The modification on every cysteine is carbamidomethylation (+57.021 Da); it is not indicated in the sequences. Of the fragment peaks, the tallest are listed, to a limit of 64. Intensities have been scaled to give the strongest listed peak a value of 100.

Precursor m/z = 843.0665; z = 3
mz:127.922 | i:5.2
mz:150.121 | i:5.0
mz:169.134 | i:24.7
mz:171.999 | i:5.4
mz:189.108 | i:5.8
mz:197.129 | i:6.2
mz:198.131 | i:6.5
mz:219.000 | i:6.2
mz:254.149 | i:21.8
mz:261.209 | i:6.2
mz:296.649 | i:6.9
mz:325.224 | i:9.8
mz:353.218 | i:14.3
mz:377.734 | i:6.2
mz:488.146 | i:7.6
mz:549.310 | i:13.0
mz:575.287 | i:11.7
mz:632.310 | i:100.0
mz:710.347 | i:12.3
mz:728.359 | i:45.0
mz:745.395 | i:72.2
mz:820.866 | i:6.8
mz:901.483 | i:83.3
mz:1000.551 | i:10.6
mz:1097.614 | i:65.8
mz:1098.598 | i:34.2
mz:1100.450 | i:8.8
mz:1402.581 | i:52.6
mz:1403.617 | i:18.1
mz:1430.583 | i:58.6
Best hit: EAERLEPCDDGSAPVGVIGGAANSR
Match confidence: 0.90
Could also be: n/a
Modifications: only the fixed ones
Elemental formula: C102H167N33O40S
Theoretical neutral mass: 2526.1769 Da
Intensity explained: 82%
Measured neutral mass: 2526.178 Da
Stretches of unproven order: E1-E6, P7-A13, G16-V17, G20-R25
Interpreted peaks: int. PV-CO (169.13), int. PV (197.13), int. PVG (254.15), int. PVGV (353.22), int. PCDD (488.15), y12 2+ (549.31), y6 (575.29), y7 (632.31), b6-H2O (710.35), b6 (728.36), y8 (745.40), y10 (901.48), y11 (1000.55), y12 (1097.61), a13 (1402.58), b13 (1430.58)

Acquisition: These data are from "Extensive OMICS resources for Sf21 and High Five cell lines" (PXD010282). The study's record names Spodoptera frugiperda and Trichoplusia ni. Experimental condition: strain: High Five; material: cells; extract: tryptic peptides, high pH reversed-phase prefractionated; method: MaxQuant Andromeda peak list, HCD FTMS. The sample was digested using trypsin. The software merged each recognised isotope cluster into one peak at charge 1.